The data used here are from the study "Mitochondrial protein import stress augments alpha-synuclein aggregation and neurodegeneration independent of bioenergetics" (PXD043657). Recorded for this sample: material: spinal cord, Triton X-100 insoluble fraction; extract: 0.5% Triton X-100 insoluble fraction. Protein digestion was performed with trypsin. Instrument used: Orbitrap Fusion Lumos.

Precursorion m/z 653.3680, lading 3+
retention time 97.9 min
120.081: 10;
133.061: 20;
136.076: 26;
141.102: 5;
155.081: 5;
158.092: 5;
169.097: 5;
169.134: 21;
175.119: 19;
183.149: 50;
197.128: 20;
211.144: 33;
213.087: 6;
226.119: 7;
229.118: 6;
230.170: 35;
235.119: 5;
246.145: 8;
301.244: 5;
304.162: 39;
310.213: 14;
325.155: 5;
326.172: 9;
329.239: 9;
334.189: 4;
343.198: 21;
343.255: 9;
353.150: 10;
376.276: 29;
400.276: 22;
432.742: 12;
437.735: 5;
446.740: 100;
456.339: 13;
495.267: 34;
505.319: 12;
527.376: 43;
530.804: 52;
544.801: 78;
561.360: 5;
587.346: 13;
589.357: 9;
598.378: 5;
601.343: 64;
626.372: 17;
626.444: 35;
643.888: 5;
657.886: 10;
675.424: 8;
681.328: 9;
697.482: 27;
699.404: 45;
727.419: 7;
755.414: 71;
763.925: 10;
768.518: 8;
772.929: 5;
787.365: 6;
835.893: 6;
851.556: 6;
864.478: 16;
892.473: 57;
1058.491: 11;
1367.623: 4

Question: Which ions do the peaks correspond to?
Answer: 133.061: y1+ +N; 246.145: y2+ +L; 343.198: y3+ +P; 329.239: b1+ +(tmt)-V; 400.276: b2+ +A; 626.372: b4+ +PE; 755.414: b5+ +E; 892.473: b6+ +H; 446.740: b6++; 495.267: b7++ +P; 544.801: b8++ +V; 601.343: b9++ +L; 657.886: b10++ +L; 772.929: b12++ +TE; 229.118: y2-NH3+; 326.172: y3-NH3+; 437.735: b6-H2O++; 699.404: b11-H2O++; 763.925: b12-H2O++; 301.244: a1+; 598.378: a4+; 727.419: a5+; 864.478: a6+; 141.102: internal-AP-CO; 169.097: internal-AP; 169.134: internal-PV-CO; 183.149: internal-PL-CO; 197.128: internal-PV; 211.144: internal-PL; 235.119: internal-HP; 310.213: internal-PVL; 334.189: internal-HPV; 230.170: cleaved tag

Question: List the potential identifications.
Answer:
1) (tmt)-VAPEEHPVLLTEAPLN - confident

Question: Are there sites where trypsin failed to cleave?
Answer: None.